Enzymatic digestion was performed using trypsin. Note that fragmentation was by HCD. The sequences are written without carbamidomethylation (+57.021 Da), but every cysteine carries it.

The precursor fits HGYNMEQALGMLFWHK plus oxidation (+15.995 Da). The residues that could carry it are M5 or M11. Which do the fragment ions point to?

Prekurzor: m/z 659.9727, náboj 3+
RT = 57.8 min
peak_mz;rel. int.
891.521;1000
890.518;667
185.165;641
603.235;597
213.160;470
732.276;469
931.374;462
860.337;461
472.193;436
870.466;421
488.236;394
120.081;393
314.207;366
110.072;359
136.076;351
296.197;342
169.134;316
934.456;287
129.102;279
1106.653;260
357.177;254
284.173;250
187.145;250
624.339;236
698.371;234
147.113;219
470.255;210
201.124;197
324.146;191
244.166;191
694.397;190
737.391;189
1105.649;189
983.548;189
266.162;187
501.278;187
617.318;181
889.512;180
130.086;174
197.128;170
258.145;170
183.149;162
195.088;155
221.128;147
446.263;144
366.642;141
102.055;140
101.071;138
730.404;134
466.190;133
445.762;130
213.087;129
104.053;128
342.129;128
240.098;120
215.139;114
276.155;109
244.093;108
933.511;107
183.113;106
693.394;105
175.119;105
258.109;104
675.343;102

The site of modification is M11; the peptide is HGYNMEQALGM(ox)LFWHK. Supporting ion data: b5+ at 603.235, b6+ at 732.276 and b8+ at 931.374. Fit: M11, not M5.

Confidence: 0.99
Fragment assignments:
* 101.071 = Q immonium
* 102.055 = E immonium
* 104.053 = M immonium
* 110.072 = H immonium
* 120.081 = F immonium
* 129.102 = y1-H2O+
* 130.086 = y1-NH3+
* 136.076 = Y immonium
* 147.113 = y1+
* 195.088 = b2+
* 266.162 = y2-H2O+
* 284.173 = y2+
* 366.642 = b6++
* 466.190 = b8++
* 470.255 = y3+
* 472.193 = b4+
* 603.235 = b5+
* 617.318 = y4+
* 730.404 = y5+
* 732.276 = b6+
* 860.337 = b7+
* 870.466 = y7-CH4SO+
* 931.374 = b8+
* 934.456 = y7+
* 983.548 = y8-CH4SO+